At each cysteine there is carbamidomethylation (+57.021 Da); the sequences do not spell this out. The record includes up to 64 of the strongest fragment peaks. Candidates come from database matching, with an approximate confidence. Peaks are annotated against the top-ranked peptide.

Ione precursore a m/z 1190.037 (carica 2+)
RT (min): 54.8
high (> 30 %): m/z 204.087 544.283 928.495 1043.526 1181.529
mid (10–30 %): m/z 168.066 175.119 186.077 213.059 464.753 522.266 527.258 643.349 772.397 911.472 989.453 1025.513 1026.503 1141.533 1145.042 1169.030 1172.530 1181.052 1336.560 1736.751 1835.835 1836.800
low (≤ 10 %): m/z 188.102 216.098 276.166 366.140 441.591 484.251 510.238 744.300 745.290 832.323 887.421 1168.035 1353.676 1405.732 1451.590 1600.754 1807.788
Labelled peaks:
- 175.119: y1
- 188.102: a2
- 216.098: b2
- 276.166: y2
- 527.258: y5-NH3
- 544.283: y5
- 643.349: y6
- 744.300: b7-H2O
- 745.290: b7-NH3
- 772.397: y7
- 832.323: b8-NH3
- 911.472: y8-NH3
- 928.495: y8
- 989.453: y17^2+
- 1025.513: y9-H2O
- 1026.503: y9-NH3
- 1043.526: y9
- 1141.533: y10-NH3
- 1181.052: parent-H2O^2+
- 1181.529: parent-NH3^2+
- 1336.560: b12
- 1353.676: y12-NH3
- 1451.590: b13
- 1600.754: y14-NH3
- 1736.751: b15
Likeliest peptide: NTGESCLSCIVDDREVPGNTR
Reliability: strong
Modifications: only the fixed ones; Formula: C93H155N31O38S2; Calculated monoisotopic mass: 2378.0591 Da; Share of listed intensity explained: 68%; Cleavages seen: 9 of 20; Species: Dreissena polymorpha; Order not fixed by the main ion series: N1-T2, G3-E4, S5-D12, P17-N19

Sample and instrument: Organism(s): Dreissena polymorpha. Enzyme used for proteolysis: trypsin. Instrument of acquisition: Q Exactive HF.